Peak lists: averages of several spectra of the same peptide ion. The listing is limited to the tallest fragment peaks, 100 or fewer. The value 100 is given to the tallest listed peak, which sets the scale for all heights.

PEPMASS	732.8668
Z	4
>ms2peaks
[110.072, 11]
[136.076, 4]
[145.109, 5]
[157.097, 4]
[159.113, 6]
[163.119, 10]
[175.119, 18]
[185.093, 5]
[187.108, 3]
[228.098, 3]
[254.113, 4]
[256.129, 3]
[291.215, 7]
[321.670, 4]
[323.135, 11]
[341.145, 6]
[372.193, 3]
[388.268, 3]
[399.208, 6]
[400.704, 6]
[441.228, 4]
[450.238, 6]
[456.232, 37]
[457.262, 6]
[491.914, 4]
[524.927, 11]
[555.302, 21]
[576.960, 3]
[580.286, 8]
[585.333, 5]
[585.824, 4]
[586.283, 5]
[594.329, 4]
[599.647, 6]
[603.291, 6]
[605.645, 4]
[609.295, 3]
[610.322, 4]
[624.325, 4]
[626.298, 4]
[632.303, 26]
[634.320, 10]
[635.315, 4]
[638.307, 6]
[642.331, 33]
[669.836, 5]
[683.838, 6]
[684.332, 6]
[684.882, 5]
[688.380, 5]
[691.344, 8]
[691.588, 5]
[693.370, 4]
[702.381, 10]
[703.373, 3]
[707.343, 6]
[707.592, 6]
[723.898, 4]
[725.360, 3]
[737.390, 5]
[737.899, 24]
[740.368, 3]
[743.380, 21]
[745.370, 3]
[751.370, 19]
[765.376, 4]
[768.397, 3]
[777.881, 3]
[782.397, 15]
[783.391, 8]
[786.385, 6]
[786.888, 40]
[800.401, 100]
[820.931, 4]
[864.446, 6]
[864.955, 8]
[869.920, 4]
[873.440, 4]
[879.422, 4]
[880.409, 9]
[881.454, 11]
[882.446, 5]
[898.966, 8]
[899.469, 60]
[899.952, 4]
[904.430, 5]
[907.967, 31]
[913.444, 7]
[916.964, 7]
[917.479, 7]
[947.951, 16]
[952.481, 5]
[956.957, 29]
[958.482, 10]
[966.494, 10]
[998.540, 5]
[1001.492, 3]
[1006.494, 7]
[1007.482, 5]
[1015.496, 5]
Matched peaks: 175.119 (y_1), 399.208 (y_3), 456.232 (y_4), 555.302 (y_5), 642.331 (y_6), 321.670 (y_6^2), 743.380 (y_7), 372.193 (y_7^2), 800.401 (y_8), 400.704 (y_8^2), 899.469 (y_9), 450.238 (y_9^2), 998.540 (y_10), 765.376 (b_5), 880.409 (b_6), 634.320 (b_8^2), 669.836 (b_9^2), 751.370 (b_10^2), 786.888 (b_11^2), 524.927 (b_11^3), 586.283 (b_13^3), 1015.496 (b_16^2), 624.325 (y_6-H2O), 881.454 (y_9-H2O), 882.446 (y_9-NH3), 457.262 (b_3-H3PO4), 585.333 (b_8-H3PO4^2), 702.381 (b_10-H3PO4^2), 737.899 (b_11-H3PO4^2), 777.881 (b_11-H2O^2), 869.920 (b_13-H2O^2), 913.444 (b_14-H2O^2), 916.964 (b_15-H3PO4^2), 956.957 (b_15-H2O^2), 1006.494 (b_16-H2O^2), 737.390 (a_5), 157.097 (int VG), 159.113 (int SV-CO), 185.093 (int PS), 187.108 (int SV), 256.129 (int APS), 110.072 (H immonium), 136.076 (Y immonium), 145.109 (intact tag), 585.824 (b_8-H3PO4^2 iso1), 917.479 (b_15-H3PO4^2 iso1)
Match: (+144.10)-SRS(+79.97)PLDK(+144.10)DAYAPSSSVVGTSVGSHR, moderate; alternatively (+144.10)-S(+79.97)RSPLDK(+144.10)DAYAPSSSVVGTSVGSHR, very low
Taxon: Mus musculus

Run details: The sample was obtained from Mus musculus. Peptide fragmentation: HCD.